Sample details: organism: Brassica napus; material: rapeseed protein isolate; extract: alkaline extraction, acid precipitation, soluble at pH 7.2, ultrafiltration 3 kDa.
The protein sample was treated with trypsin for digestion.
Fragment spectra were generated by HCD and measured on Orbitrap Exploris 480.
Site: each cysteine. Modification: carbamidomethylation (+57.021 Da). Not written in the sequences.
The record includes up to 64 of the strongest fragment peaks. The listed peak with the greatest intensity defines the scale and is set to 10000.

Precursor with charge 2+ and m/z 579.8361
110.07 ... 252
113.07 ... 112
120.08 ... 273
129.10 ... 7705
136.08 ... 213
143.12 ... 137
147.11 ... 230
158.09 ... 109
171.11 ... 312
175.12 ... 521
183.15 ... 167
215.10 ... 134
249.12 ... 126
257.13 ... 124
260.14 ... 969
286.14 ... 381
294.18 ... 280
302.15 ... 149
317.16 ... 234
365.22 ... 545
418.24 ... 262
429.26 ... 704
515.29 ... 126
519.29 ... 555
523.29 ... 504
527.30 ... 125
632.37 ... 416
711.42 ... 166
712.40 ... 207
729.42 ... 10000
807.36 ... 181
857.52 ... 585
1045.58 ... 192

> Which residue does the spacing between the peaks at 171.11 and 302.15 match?
The gap equals 131.04 and corresponds to methionine (M), which has a residue mass of 131.04.

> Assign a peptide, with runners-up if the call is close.
LGMKPITGVSR
Assignment confidence: very high

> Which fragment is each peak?
175.12 [y1+] | 418.24 [y4+] | 519.29 [y5+] | 632.37 [y6+] | 729.42 [y7+] | 365.22 [y7++] | 857.52 [y8+] | 429.26 [y8++] | 1045.58 [y10+] | 523.29 [y10++] | 171.11 [b2+] | 302.15 [b3+] | 527.30 [b5+] | 158.09 [y1-NH3+] | 711.42 [y7-H2O+] | 712.40 [y7-NH3+] | 143.12 [a2+] | 260.14 [int. MK] | 317.16 [int. GMK]